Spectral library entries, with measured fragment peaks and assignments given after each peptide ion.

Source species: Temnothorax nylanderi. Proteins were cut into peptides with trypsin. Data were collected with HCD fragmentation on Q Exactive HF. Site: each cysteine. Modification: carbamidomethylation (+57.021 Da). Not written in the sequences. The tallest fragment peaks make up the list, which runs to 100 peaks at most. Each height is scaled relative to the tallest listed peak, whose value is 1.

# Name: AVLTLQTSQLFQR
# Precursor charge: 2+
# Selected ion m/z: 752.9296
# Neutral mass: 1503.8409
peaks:
> 160.042 -- 0.15
> 171.113 -- 0.55 b2
> 175.119 -- 0.31 y1
> 178.053 -- 0.57
> 187.108 -- 0.11
> 187.145 -- 0.28 internal LT-28
> 192.566 -- 0.09
> 197.128 -- 0.27 internal LT-18
> 201.124 -- 0.13
> 210.026 -- 0.25
> 213.088 -- 0.16
> 215.140 -- 0.23 internal LT
> 228.267 -- 0.68
> 231.096 -- 0.10
> 261.973 -- 0.12
> 262.058 -- 0.11
> 284.199 -- 0.22 b3
> 317.101 -- 0.10
> 367.234 -- 0.28 b4-18
> 385.246 -- 0.17 b4
> 778.423 -- 0.42 y6
> 879.471 -- 0.78 y7
> 989.525 -- 0.20 y8-18
> 990.511 -- 0.19 y8-17
> 1007.529 -- 1.00 y8
> 1120.612 -- 0.60 y9
> 1221.659 -- 0.45 y10
P(correct): 99%

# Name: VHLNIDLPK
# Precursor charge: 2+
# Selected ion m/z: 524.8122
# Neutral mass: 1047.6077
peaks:
> 110.071 -- 0.25 imm. H
> 110.080 -- 0.02
> 113.096 -- 0.03
> 115.021 -- 0.04
> 115.088 -- 0.02
> 120.081 -- 1.00
> 127.088 -- 0.02
> 129.103 -- 0.15 y1-18
> 130.066 -- 0.03
> 130.087 -- 0.07 y1-17
> 134.027 -- 0.02
> 136.076 -- 0.06
> 141.103 -- 0.02
> 143.118 -- 0.03
> 144.048 -- 0.02
> 147.113 -- 0.15 y1
> 148.418 -- 0.02
> 160.044 -- 0.06
> 164.119 -- 0.04
> 166.061 -- 0.24
> 166.077 -- 0.02
> 169.099 -- 0.04
> 175.120 -- 0.02
> 176.020 -- 0.02
> 178.054 -- 0.20
> 178.069 -- 0.02
> 180.050 -- 0.02
> 186.125 -- 0.03
> 187.147 -- 0.02
> 191.118 -- 0.28
> 197.851 -- 0.01
> 199.824 -- 0.02
> 201.125 -- 0.05
> 202.684 -- 0.01
> 209.140 -- 0.09 a2
> 210.026 -- 0.11
> 215.139 -- 0.02
> 219.113 -- 0.10
> 220.109 -- 0.14
> 220.927 -- 0.02
> 223.156 -- 0.03
> 226.154 -- 0.10 y2-18
> 227.138 -- 0.02 y2-17
> 228.134 -- 0.09
> 228.245 -- 0.04
> 228.277 -- 0.11
> 229.118 -- 0.02
> 237.135 -- 0.39 b2
> 237.165 -- 0.02
> 240.045 -- 0.02
> 240.134 -- 0.14
> 244.166 -- 0.43 y2
> 246.183 -- 0.04
> 247.110 -- 0.02
> 251.152 -- 0.07
> 260.199 -- 0.02
> 261.974 -- 0.05
> 264.955 -- 0.02
> 265.962 -- 0.03
> 276.136 -- 0.04
> 282.095 -- 0.02
> 294.914 -- 0.02
> 311.210 -- 0.04
> 315.975 -- 0.02
> 317.221 -- 0.06
> 330.136 -- 0.02
> 339.206 -- 0.05
> 342.208 -- 0.02
> 343.164 -- 0.05 internal NID
> 350.220 -- 0.09 b3
> 357.253 -- 0.08 y3
> 365.201 -- 0.02
> 391.976 -- 0.02
> 411.540 -- 0.02
> 439.217 -- 0.02
> 444.046 -- 0.02
> 452.225 -- 0.02
> 456.247 -- 0.11 internal LNID
> 472.277 -- 0.02 y4
> 475.277 -- 0.28 y8^2
> 485.309 -- 0.19
> 515.080 -- 0.04
> 541.100 -- 0.02
> 558.123 -- 0.04
> 569.330 -- 0.03
> 577.344 -- 0.04 b5
> 586.117 -- 0.09
> 593.306 -- 0.09
> 594.318 -- 0.02
> 657.165 -- 0.04
> 678.398 -- 0.02
> 685.188 -- 0.03
> 692.369 -- 0.11 b6
> 699.405 -- 0.10 y6
> 706.395 -- 0.06
> 805.464 -- 0.03 b7
> 812.489 -- 0.23 y7
> 831.289 -- 0.14
> 902.321 -- 0.07
P(correct): 99%

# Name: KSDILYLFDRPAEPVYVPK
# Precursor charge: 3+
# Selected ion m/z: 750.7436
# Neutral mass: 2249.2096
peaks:
> 169.134 -- 0.06 internal PV-28
> 173.055 -- 0.03
> 175.120 -- 0.03
> 178.053 -- 0.19
> 187.144 -- 0.07
> 197.128 -- 0.08 internal PV
> 198.124 -- 0.05 b2-18
> 199.181 -- 0.16 internal IL-28
> 203.103 -- 0.04
> 210.026 -- 0.11
> 212.103 -- 0.04
> 214.157 -- 0.03
> 215.138 -- 0.05
> 226.156 -- 0.17 y2-18
> 227.176 -- 0.12 internal IL
> 228.251 -- 0.06
> 228.281 -- 0.12
> 243.135 -- 0.04
> 244.166 -- 1.00 y2
> 314.137 -- 0.04 b3-17
> 331.162 -- 0.11 b3
> 343.237 -- 0.06 y3
> 356.216 -- 0.06
> 360.190 -- 0.04 internal PVY
> 365.881 -- 0.03
> 416.253 -- 0.07 a4
> 444.245 -- 0.04 b4
> 497.230 -- 0.03
> 529.331 -- 0.05 a5
> 557.325 -- 0.06 b5
> 570.736 -- 0.04
> 720.397 -- 0.05 b6
> 736.344 -- 0.03
> 745.407 -- 0.03
> 760.907 -- 0.04
> 766.401 -- 0.07 b13-17^2
> 774.907 -- 0.13 b13^2
> 823.438 -- 0.05 b14^2
> 823.936 -- 0.07 b14^2 M+1
> 843.483 -- 0.06
> 856.513 -- 0.05
> 858.967 -- 0.07
> 872.963 -- 0.15 b15^2
> 898.489 -- 0.04
> 912.492 -- 0.05
> 932.473 -- 0.05
> 940.989 -- 0.05
> 954.503 -- 0.16 b16^2
> 981.521 -- 0.04 y9-18
> 1004.030 -- 0.05 b17^2
> 1062.071 -- 0.04
> 1140.645 -- 0.04
> 1174.621 -- 0.04
> 1188.612 -- 0.07
> 1352.663 -- 0.04
> 1422.742 -- 0.07
> 1450.728 -- 0.06
> 1549.825 -- 0.04
> 1616.849 -- 0.05
> 1878.964 -- 0.06
P(correct): 99%